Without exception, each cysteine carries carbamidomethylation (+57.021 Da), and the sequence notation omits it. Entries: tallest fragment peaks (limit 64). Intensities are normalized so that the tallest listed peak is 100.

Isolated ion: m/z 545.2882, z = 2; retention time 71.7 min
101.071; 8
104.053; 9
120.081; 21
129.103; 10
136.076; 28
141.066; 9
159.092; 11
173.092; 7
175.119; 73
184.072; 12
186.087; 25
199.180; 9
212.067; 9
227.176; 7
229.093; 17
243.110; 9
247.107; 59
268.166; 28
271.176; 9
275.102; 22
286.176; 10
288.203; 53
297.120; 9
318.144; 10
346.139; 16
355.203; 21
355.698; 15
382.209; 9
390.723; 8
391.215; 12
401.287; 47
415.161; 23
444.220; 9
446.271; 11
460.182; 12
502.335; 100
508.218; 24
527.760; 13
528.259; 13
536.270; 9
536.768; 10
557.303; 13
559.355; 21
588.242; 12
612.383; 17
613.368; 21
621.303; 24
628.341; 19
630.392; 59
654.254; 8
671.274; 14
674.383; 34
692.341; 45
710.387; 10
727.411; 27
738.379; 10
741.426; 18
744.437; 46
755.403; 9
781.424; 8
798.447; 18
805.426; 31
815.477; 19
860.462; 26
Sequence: (-17.03)-QYANQTLLR (firm)
Mods: cyclisation to pyroglutamate on the N-terminus
Formula: C48H76N14O15
Theoretical neutral mass: 1088.5615 Da
Error: +0.4 ppm
Neutral mass: 1088.562 Da
Labelled peaks:
101.07,Q immonium
136.08,Y immonium
175.12,y1
186.09,int AN
199.18,int LL-CO
227.18,int LL
243.11,int NQ
247.11,a2
271.18,y2-NH3
275.10,b2
288.20,y2
318.14,a3
346.14,b3
401.29,y3
460.18,b4
502.34,y4
588.24,b5
612.38,y5-H2O
613.37,y5-NH3
630.39,y5
671.27,b6-H2O
727.41,y6-NH3
744.44,y6
798.45,y7-NH3
815.48,y7

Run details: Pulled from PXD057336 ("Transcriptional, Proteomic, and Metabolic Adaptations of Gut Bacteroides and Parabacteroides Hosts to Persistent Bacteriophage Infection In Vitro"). Protein digestion was performed with trypsin. MS2 spectra: HCD, acquired on Orbitrap Exploris 480.